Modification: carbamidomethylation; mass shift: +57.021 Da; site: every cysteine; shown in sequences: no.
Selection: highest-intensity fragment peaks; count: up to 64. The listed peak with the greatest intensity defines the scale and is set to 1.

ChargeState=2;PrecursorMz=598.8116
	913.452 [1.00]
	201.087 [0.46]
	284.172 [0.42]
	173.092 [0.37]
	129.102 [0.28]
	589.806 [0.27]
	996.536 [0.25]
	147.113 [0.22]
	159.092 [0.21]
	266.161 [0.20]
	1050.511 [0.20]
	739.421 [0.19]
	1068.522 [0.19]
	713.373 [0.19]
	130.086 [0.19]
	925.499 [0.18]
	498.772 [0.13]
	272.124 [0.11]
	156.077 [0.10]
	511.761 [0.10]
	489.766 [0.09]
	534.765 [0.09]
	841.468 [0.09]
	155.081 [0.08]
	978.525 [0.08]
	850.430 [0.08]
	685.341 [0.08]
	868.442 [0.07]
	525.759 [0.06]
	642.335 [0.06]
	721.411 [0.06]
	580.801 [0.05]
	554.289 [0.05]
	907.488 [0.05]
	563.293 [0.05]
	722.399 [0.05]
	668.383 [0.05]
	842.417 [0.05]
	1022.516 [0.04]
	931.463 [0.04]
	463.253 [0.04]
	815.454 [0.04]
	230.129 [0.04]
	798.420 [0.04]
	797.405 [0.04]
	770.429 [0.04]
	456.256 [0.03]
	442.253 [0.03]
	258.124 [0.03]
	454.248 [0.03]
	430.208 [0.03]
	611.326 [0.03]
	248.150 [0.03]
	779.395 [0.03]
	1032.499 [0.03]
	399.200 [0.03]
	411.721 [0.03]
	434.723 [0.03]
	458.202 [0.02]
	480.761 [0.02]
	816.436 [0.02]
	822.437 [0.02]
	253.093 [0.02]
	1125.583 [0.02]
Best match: AEAWARLDHK [firm, 99%]
Modifications: none | Chemical formula: C53H81N17O15 | Monoisotopic mass: 1195.6098 Da | Explained intensity: 79% | Bonds covered: 9 of 9 | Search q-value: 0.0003 | Cleavage: one end was not made by the enzyme | Order not shown by the fragments: none
Peak assignments:
* 913.452 = b8
* 201.087 = b2
* 284.172 = y2
* 173.092 = a2
* 129.102 = y1-H2O
* 589.806 = prec-H2O++
* 996.536 = y8
* 147.113 = y1
* 159.092 = imm. W
* 266.161 = y2-H2O
* 1050.511 = b9
* 739.421 = y6
* 130.086 = y1-NH3
* 925.499 = y7
* 498.772 = y8++
* 272.124 = b3
* 489.766 = y8-H2O++
* 978.525 = y8-H2O
* 685.341 = b6
* 525.759 = b9++
* 721.411 = y6-H2O
* 554.289 = y9-H2O++
* 907.488 = y7-H2O
* 563.293 = y9++
* 722.399 = y6-NH3
* 668.383 = y5
* 1022.516 = a9
* 463.253 = y7++
* 230.129 = internal AW-CO
* 798.420 = b7
* 770.429 = a7
* 456.256 = internal ARLD
* 258.124 = internal AW
* 454.248 = y7-H2O++
* 430.208 = a4
* 1032.499 = b9-H2O
* 399.200 = y3
* 458.202 = b4
* 253.093 = internal DH
* 1125.583 = y9

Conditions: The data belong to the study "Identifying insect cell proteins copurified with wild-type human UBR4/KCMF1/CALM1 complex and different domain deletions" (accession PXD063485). Taxonomy: Trichoplusia ni. The sample: strain: High Five cells; material: purified recombinant human UBR4/KCMF1/CALM1 complex with copurified insect proteins; extract: HisTrap affinity and size-exclusion purification. The digesting enzyme was trypsin. Run on Orbitrap Exploris 480, fragmented with HCD.